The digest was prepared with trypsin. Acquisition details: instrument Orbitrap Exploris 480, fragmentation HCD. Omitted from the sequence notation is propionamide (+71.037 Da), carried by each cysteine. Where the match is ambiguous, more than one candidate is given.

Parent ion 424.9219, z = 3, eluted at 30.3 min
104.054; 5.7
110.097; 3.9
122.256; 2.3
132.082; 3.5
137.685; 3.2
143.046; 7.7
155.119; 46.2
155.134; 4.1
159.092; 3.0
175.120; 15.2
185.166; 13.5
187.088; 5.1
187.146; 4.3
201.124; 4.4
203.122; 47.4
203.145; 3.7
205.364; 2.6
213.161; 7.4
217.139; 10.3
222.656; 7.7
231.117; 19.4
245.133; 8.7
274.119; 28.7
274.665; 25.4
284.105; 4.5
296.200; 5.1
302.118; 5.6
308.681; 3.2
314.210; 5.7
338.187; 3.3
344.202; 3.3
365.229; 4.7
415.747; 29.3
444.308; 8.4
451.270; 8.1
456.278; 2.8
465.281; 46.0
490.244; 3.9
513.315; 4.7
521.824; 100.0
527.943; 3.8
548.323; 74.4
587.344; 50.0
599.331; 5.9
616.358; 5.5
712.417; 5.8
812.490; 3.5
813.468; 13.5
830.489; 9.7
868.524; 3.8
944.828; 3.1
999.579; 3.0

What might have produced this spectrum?
VMLVTLGDLRR, 99%

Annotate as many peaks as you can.
- y1, 175.120
- y3, 444.308
- y3++, 222.656
- y5, 616.358
- y5++, 308.681
- y7, 830.489
- y7++, 415.747
- y8++, 465.281
- y9++, 521.824
- y10++, 587.344
- b2, 231.117
- b3, 344.202
- y5-NH3, 599.331
- y6-NH3, 712.417
- y7-NH3, 813.468
- y8-H2O++, 456.278
- y9-NH3++, 513.315
- a2, 203.122
- int. LV-CO, 185.166
- int. VT, 201.124
- int. LV, 213.161
- int. ML-CO, 217.139
- int. ML, 245.133
- int. LVT-H2O, 296.200
- int. LVT, 314.210
- immonium M, 104.054

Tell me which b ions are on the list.
b2 and b3.